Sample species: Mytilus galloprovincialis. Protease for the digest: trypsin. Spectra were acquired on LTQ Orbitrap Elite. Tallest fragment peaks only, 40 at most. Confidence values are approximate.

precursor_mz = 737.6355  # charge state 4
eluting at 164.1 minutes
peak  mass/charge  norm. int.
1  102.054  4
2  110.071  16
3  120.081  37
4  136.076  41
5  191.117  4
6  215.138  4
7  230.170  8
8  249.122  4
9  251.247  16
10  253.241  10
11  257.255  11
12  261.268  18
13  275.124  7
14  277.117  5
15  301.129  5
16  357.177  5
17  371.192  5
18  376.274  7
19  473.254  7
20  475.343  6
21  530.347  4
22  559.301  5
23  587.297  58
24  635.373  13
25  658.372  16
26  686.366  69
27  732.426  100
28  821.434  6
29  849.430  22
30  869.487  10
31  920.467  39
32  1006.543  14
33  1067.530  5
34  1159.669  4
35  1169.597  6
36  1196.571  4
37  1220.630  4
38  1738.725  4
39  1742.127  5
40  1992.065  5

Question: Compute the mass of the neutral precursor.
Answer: From (m/z − 1.00728) × 4 we get 2946.513 Da.

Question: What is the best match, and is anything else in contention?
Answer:
1. [TMT6plex]-GGENVYAFEIEQVIYHHPC[Carbamidomethyl]VK[TMT6plex] 99%

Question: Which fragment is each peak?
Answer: 102.054 imm(E) | 110.071 imm(H) | 120.081 imm(F) | 136.076 imm(Y) | 230.170 intact tag | 249.122 internal-FE-CO | 275.124 internal-HH | 277.117 internal-FE | 301.129 internal-YH | 357.177 internal-EQV | 371.192 internal-IEQ | 376.274 y1 | 473.254 b3 | 475.343 y2 | 559.301 a4 | 587.297 b4 | 635.373 y3 | 658.372 a5 | 686.366 b5 | 732.426 y4 | 821.434 a6 | 849.430 b6 | 869.487 y5 | 920.467 b7 | 1006.543 y6 | 1067.530 b8 | 1169.597 y7 | 1196.571 b9